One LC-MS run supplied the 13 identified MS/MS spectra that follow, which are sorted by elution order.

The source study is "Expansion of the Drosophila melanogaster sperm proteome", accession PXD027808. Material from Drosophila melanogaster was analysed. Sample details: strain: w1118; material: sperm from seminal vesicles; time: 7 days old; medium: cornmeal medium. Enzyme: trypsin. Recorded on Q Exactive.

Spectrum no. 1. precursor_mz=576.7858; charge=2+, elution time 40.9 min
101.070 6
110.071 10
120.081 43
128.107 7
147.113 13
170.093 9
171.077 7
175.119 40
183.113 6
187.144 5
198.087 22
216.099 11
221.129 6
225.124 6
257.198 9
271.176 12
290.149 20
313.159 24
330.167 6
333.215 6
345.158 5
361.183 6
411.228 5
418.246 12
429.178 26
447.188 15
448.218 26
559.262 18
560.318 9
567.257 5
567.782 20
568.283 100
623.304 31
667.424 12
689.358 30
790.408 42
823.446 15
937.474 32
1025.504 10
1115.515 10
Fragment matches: 175.119 (y1), 361.183 (y3), 448.218 (y4), 689.358 (y6), 790.408 (y7), 937.474 (y8), 216.099 (b2), 198.087 (b2-H2O), 345.158 (b3-H2O), 447.188 (b4-NH3), 101.070 (a1), 567.782 (prec-H2O²⁺), 120.081 (imm F)
Ranked matches:
1. QSFTIQSGER, 0.99
Modifications: none
Matched intensity: 43%
Backbone bonds with an ion: 6 of 9
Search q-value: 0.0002
Precursor neutral mass: 1151.557 Da

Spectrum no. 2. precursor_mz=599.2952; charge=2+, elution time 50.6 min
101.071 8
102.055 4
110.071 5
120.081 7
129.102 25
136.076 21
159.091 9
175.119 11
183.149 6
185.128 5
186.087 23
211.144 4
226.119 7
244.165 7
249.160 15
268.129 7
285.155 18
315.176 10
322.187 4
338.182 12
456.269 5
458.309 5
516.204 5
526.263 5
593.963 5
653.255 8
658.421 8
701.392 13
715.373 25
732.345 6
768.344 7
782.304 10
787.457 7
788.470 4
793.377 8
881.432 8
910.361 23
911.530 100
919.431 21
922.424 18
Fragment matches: 175.119 (y1), 322.187 (y2), 793.377 (y6), 922.424 (y7), 102.055 (imm E), 120.081 (imm F)
Ranked matches:
1. FKELNDEFR, 0.90
Modifications: none
Matched intensity: 10%
Backbone bonds with an ion: 4 of 8
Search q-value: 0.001
Taxon: Drosophila melanogaster
Precursor neutral mass: 1196.576 Da
Further peaks fit a co-eluting peptide: ERDDHEQVETVALVR, charge 3, m/z 599.30; its peaks: 458.309 (y4), 516.204 (b4), 658.421 (y6), 782.304 (b6), 910.361 (b7)

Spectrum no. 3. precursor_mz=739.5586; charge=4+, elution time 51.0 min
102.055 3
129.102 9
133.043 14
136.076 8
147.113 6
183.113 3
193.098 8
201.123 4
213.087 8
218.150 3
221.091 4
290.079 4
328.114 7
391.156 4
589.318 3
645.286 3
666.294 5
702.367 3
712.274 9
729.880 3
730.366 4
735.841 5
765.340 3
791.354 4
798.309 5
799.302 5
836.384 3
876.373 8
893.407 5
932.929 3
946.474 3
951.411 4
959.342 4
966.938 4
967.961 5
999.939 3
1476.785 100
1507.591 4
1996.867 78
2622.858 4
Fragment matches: 147.113 (y1), 218.150 (y2), 589.318 (y5), 946.474 (y8), 735.841 (y12²⁺), 1996.867 (y17), 666.294 (y17³⁺), 712.274 (b5), 799.302 (b6), 959.342 (b7), 129.102 (y1-H2O), 201.123 (y2-NH3), 791.354 (y13-NH3²⁺), 391.156 (b6-H2O²⁺), 328.114 (internal PDD), 102.055 (imm E), 133.043 (imm C(cam)), 136.076 (imm Y)
Ranked matches:
1. KFM[Oxidation]C[Carbamidomethyl]ESC[Carbamidomethyl]PDDAQYDVM[Oxidation]KNDLEEAK, 0.90
Modifications: oxidation on M3, carbamidomethylation on C4, carbamidomethylation on C7 and oxidation on M16
Matched intensity: 48%
Backbone bonds with an ion: 8 of 23
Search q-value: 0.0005
Taxon: Drosophila melanogaster
Precursor neutral mass: 2954.205 Da

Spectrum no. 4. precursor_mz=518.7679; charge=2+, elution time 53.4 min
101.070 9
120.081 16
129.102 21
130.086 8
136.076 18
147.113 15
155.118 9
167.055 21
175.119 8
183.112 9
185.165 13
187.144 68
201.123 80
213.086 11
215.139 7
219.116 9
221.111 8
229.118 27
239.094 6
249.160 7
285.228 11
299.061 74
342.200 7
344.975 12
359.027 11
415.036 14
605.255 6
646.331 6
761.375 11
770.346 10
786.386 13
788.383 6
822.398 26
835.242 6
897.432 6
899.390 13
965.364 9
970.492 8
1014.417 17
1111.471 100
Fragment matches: 147.113 (y1), 822.398 (y7), 215.139 (b2), 129.102 (y1-H2O), 130.086 (y1-NH3), 201.123 (y2-NH3), 187.144 (a2), 120.081 (imm F)
Ranked matches:
1. TIDFENVAK, 0.90
Modifications: none
Matched intensity: 33%
Backbone bonds with an ion: 2 of 8
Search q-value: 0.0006
Taxon: Drosophila melanogaster
Precursor neutral mass: 1035.521 Da
Further peaks fit a co-eluting peptide: DLLVPDEGC[Carbamidomethyl]KYDK, charge 3, m/z 517.92; its peaks: 229.118 (b2), 342.200 (b3), 770.346 (y6), 899.390 (y7), 1014.417 (y8), 1111.471 (y9)

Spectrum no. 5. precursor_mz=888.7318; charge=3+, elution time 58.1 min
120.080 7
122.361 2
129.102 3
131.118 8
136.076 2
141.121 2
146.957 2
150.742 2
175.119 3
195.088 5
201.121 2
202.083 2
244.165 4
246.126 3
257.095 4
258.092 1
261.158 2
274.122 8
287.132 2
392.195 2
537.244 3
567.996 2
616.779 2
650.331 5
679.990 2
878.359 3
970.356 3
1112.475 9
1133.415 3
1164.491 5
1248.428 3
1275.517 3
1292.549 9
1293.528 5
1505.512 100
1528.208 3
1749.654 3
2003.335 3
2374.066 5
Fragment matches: 261.158 (y2), 392.195 (y3), 878.359 (y7), 1164.491 (y10), 1292.549 (y12), 195.088 (b2), 537.244 (b5), 650.331 (b6), 1112.475 (b10), 129.102 (y1-H2O), 1275.517 (y12-NH3), 287.132 (internal ATN), 120.080 (imm F)
Ranked matches:
1. GHLDNISNNM[Oxidation]FIGATNAENNEMNK, 0.90
Modifications: oxidation on M10
Matched intensity: 25%
Backbone bonds with an ion: 9 of 23
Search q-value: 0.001
Taxon: Drosophila melanogaster
Precursor neutral mass: 2663.174 Da

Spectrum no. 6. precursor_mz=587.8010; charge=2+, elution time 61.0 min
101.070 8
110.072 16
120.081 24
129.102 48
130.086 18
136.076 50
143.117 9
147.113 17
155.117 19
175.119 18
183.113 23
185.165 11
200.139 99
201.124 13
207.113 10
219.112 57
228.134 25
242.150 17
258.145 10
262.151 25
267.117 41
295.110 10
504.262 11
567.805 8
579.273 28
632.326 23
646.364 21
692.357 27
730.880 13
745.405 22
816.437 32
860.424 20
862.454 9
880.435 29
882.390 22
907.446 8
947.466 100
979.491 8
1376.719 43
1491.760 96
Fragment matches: 147.113 (y1), 504.262 (y4), 632.326 (y5), 745.405 (y6), 860.424 (y7), 947.466 (y8), 228.134 (b2), 129.102 (y1-H2O), 130.086 (y1-NH3), 200.139 (a2), 101.070 (imm Q)
Ranked matches:
1. NLSDLQDELK, 0.99
Modifications: none
Matched intensity: 36%
Backbone bonds with an ion: 6 of 9
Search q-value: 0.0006
Precursor neutral mass: 1173.587 Da

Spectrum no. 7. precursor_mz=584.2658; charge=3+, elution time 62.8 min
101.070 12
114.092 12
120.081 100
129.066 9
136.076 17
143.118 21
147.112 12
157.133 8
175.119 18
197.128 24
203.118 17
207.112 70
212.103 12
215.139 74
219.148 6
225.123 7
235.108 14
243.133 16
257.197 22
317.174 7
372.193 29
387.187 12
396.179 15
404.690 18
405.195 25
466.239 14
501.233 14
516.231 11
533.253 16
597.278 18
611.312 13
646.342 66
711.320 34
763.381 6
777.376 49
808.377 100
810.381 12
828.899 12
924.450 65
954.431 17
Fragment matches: 175.119 (y1), 466.239 (y3), 597.278 (y4), 711.320 (y5), 808.377 (y6), 404.690 (y6²⁺), 235.108 (b2), 396.179 (y6-NH3²⁺), 207.112 (a2), 212.103 (internal PN), 101.070 (imm Q), 120.081 (imm F), 136.076 (imm Y)
Ranked matches:
1. SFNFSSATTPNMYQR, 0.90
Modifications: none
Matched intensity: 43%
Backbone bonds with an ion: 6 of 14
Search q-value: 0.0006
Taxon: Drosophila melanogaster
Precursor neutral mass: 1749.776 Da
Further peaks fit a co-eluting peptide: EIFMLQEEK, charge 2, m/z 583.79; its peaks: 147.112 (y1), 243.133 (b2), 405.195 (y3), 533.253 (y4), 646.342 (y5), 777.376 (y6), 924.450 (y7)

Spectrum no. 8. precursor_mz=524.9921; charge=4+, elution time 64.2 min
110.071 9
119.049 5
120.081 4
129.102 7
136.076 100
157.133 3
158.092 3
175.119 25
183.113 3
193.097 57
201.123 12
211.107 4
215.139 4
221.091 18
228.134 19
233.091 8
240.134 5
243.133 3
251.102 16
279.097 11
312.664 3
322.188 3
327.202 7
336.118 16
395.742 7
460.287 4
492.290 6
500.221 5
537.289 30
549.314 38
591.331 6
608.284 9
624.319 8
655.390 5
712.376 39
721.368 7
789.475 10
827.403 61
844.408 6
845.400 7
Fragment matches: 175.119 (y1), 537.289 (y4), 624.319 (y5), 312.664 (y5²⁺), 844.408 (y7), 279.097 (b2), 158.092 (y1-NH3), 251.102 (a2), 110.071 (imm H), 136.076 (imm Y)
Ranked matches:
1. YDLESIHTYMGYSPQHR, 0.90
Modifications: none
Matched intensity: 36%
Backbone bonds with an ion: 5 of 16
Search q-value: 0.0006
Precursor neutral mass: 2095.939 Da
Further peaks fit a co-eluting peptide: GYDYGGIFR, charge 2, m/z 524.25; its peaks: 221.091 (b2), 322.188 (y2), 336.118 (b3), 492.290 (y4), 549.314 (y5), 712.376 (y6), 827.403 (y7)

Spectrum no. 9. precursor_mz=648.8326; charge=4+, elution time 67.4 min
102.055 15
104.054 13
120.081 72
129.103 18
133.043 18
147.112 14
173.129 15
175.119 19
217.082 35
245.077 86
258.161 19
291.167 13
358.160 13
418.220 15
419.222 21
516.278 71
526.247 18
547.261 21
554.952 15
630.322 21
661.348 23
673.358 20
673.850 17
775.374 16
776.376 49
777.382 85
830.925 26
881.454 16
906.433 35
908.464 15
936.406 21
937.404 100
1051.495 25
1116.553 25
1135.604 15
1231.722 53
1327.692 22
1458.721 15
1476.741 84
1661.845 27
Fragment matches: 147.112 (y1), 291.167 (y3), 419.222 (y4), 516.278 (y5), 630.322 (y6), 777.382 (y7), 906.433 (y8), 1116.553 (y10), 673.358 (b13²⁺), 1476.741 (b14), 908.464 (b17²⁺), 129.103 (y1-H2O), 1327.692 (b13-H2O), 1458.721 (b14-H2O), 102.055 (imm E), 104.054 (imm M), 120.081 (imm F), 133.043 (imm C(cam))
Ranked matches:
1. AGC[Carbamidomethyl]PLHGKPVTVQMPLEFNPQSGK, 0.90
Modifications: carbamidomethylation on C3
Matched intensity: 47%
Backbone bonds with an ion: 9 of 23
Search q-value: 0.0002
Precursor neutral mass: 2591.301 Da

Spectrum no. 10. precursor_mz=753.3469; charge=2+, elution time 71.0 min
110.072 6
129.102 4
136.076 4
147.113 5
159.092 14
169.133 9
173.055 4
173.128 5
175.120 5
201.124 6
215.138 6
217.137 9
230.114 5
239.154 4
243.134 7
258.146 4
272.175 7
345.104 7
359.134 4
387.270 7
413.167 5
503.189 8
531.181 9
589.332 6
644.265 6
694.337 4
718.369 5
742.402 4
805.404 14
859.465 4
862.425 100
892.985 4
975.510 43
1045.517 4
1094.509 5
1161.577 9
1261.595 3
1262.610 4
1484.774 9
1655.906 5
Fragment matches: 175.120 (y1), 387.270 (y3), 589.332 (y5), 718.369 (y6), 805.404 (y7), 862.425 (y8), 975.510 (y9), 1161.577 (y10), 173.055 (b2), 345.104 (b4), 531.181 (b5), 644.265 (b6), 503.189 (a5), 258.146 (internal LGS), 359.134 (internal GDW), 159.092 (imm W)
Ranked matches:
1. GDGDWLGSESDVLR, 0.99
Modifications: none
Matched intensity: 65%
Backbone bonds with an ion: 9 of 13
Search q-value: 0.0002
Precursor neutral mass: 1504.679 Da

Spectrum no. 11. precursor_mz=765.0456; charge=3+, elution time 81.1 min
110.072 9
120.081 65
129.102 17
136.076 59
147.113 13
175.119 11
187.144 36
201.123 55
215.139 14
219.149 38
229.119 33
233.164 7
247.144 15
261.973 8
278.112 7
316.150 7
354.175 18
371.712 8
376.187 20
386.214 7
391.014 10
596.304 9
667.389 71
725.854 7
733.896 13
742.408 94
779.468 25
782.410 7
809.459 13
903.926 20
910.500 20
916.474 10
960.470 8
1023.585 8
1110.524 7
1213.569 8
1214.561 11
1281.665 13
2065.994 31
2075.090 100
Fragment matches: 175.119 (y1), 386.214 (y4), 667.389 (y7), 782.410 (y8), 1213.569 (y12), 229.119 (b2), 376.187 (b3), 201.123 (a2), 110.072 (imm H), 120.081 (imm F)
Ranked matches:
1. DIFLAFHHVVC[Carbamidomethyl]GDDPALGPGR, 0.90
Modifications: carbamidomethylation on C11
Matched intensity: 31%
Backbone bonds with an ion: 7 of 20
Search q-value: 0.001
Precursor neutral mass: 2292.115 Da

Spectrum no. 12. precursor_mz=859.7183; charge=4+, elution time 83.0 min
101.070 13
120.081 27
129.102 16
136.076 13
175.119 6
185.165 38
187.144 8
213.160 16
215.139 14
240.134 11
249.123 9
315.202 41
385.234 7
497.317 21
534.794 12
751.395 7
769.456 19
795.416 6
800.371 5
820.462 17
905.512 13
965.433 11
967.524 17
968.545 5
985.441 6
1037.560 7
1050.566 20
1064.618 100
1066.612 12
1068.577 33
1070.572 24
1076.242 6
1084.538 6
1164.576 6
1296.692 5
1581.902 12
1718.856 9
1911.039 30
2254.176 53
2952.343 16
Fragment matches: 315.202 (y3), 769.456 (y7), 385.234 (y7²⁺), 1064.618 (y10), 1581.902 (y14), 905.512 (y16²⁺), 1911.039 (y17), 1070.572 (y19²⁺), 213.160 (b2), 497.317 (b4), 820.462 (b7), 967.524 (b8), 1068.577 (b9), 534.794 (b9²⁺), 1296.692 (b11), 129.102 (y1-H2O), 1050.566 (b9-H2O), 185.165 (a2), 187.144 (internal TI-CO), 215.139 (internal TI), 249.123 (internal FT), 101.070 (imm Q), 120.081 (imm F)
Ranked matches:
1. LVQRPPEFTIDTQTDLFLEKPPTPPFIPAK, 0.90
Modifications: none
Matched intensity: 73%
Backbone bonds with an ion: 12 of 29
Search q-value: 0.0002
Taxon: Drosophila melanogaster
Precursor neutral mass: 3434.844 Da

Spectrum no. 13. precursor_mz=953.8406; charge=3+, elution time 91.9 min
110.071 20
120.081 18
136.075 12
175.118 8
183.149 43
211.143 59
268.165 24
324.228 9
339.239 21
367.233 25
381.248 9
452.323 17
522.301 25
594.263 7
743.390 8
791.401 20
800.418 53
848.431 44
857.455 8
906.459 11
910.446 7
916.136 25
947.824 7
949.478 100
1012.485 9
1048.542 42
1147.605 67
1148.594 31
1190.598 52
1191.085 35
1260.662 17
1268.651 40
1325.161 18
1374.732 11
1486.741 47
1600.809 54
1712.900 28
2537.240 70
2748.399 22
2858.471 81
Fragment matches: 175.118 (y1), 522.301 (y4), 791.401 (y7), 848.431 (y8), 949.478 (y9), 1048.542 (y10), 1147.605 (y11), 1374.732 (y13), 1190.598 (y22²⁺), 1268.651 (y24²⁺), 211.143 (b2), 324.228 (b3), 381.248 (b4), 743.390 (b14²⁺), 800.418 (b15²⁺), 1712.900 (b16), 183.149 (a2), 947.824 (prec-H2O³⁺), 268.165 (internal PLG), 367.233 (internal PLGV), 110.071 (imm H), 120.081 (imm F)
Ranked matches:
1. IPLGVSTFFVAESHNIVVTGGPDTFVR, 0.99
Modifications: none
Matched intensity: 59%
Backbone bonds with an ion: 13 of 26
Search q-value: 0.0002
Taxon: Drosophila melanogaster
Precursor neutral mass: 2858.500 Da